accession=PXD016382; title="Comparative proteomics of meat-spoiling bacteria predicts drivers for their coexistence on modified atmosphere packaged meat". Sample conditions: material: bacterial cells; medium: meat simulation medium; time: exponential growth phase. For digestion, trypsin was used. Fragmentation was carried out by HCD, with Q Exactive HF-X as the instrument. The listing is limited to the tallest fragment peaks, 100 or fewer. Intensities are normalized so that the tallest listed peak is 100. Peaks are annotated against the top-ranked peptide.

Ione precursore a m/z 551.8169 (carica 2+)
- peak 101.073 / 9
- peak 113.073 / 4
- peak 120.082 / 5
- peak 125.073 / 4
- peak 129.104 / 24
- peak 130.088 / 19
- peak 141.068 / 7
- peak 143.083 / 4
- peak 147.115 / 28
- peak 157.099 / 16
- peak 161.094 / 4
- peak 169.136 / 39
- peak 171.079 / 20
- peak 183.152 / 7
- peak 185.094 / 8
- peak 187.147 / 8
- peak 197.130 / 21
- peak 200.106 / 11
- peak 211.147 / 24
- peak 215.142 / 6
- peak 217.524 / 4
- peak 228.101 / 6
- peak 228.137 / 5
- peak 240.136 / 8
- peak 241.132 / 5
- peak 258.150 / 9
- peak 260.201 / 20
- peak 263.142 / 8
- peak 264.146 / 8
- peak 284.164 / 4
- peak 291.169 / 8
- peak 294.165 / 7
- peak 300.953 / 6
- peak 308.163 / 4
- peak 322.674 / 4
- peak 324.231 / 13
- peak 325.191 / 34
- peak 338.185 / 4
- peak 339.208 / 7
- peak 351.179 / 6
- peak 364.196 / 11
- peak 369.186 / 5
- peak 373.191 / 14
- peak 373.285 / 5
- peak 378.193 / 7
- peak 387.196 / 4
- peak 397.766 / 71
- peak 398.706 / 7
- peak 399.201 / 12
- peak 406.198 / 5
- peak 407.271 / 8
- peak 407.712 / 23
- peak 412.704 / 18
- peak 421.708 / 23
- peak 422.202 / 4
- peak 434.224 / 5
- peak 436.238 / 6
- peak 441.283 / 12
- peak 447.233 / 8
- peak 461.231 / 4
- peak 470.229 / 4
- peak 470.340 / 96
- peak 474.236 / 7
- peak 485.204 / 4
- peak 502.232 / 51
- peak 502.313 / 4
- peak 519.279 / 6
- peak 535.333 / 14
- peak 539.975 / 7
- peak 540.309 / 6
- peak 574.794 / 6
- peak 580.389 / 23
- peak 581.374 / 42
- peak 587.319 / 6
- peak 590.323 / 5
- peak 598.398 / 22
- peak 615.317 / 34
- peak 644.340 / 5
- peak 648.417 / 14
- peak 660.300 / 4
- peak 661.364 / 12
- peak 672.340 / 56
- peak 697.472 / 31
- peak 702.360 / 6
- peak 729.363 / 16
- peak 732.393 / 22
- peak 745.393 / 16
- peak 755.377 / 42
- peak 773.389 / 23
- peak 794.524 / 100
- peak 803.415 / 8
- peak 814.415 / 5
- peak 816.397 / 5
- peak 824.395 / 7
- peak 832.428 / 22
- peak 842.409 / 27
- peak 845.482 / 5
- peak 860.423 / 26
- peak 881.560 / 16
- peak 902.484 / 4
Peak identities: y1 +K = 147.115, y3 +SG = 291.169, y4 +D = 406.198, y5 +I = 519.279, y6 +A = 590.323, y7 +A = 661.364, y8 +A = 732.393, y9 +L = 845.482, b2 +GV = 157.099, b3 +T = 258.150, y1-NH3 = 130.088, y7-NH3 = 644.340, y7-NH3^2+ = 322.674, b3-H2O = 240.136, a2 = 129.104
Leading candidate: GVTLAAAIDSGK
Reliability: fairly confident
Modifications: none
Bonds covered: 9 of 11
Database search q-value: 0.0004
Order taken from the database: G1-V2, S10-G11
Likely also present: TRDELGTSPVQPLIK [z=3] - y2 = 260.201, b3 = 373.191, y3 = 373.285, y4 = 470.340, b4 = 502.232, y5 = 598.398, b5 = 615.317, b6 = 672.340, y6 = 697.472, b7 = 773.389, y7 = 794.524, b8 = 860.423, y8 = 881.560